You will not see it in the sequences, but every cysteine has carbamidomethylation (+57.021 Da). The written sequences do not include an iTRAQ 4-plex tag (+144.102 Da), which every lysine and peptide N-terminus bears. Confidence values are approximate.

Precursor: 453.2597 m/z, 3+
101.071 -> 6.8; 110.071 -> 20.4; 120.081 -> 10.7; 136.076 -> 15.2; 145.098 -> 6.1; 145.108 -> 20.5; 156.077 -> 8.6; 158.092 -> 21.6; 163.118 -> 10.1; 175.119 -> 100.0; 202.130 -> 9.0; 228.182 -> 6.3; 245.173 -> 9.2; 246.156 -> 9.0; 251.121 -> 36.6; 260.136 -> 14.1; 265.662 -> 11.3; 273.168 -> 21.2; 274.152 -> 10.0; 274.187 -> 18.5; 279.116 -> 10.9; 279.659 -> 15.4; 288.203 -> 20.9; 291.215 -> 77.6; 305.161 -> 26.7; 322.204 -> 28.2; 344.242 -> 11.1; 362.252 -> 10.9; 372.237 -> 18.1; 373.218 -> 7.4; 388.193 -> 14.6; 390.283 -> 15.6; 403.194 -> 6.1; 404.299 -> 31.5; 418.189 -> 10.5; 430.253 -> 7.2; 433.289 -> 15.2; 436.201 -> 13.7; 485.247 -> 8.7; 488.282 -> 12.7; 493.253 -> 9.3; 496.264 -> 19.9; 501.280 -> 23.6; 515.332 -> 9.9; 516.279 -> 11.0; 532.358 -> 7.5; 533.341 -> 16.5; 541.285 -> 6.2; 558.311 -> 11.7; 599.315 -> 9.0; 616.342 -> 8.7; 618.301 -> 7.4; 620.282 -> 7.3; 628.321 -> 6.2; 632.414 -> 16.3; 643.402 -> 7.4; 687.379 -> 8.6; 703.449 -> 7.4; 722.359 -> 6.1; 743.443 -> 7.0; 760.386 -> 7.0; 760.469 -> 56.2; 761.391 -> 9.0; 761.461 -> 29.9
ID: REQLAQAELR
Confidence: almost certain, 99%
Lower-ranked matches: none found
Chemical formula: C54[13C]3H100N19[15N]O18
Calculated mass: 1356.7595 Da
Precursor error: -1.7 ppm
Backbone bonds with an ion: 7 of 9
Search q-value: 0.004
Organism: Mus musculus
Order not fixed by the main ion series: R1-E2, A7-E8
Annotation: 175.119 y1 | 288.203 y2 | 488.282 y4 | 616.342 y5 | 687.379 y6 | 430.253 b2 | 558.311 b3 | 279.659 b3++ | 158.092 y1-NH3 | 599.315 y5-NH3 | 541.285 b3-NH3 | 101.071 Imm-Q | 145.108 tag ion

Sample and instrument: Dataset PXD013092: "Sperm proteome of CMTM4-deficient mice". The sample was sourced from Mus musculus. The sample: material: sperm; itraq mix: Cmtm4 knockout and wild type. Enzymatic digestion was performed using trypsin. Acquisition was done on Q Exactive.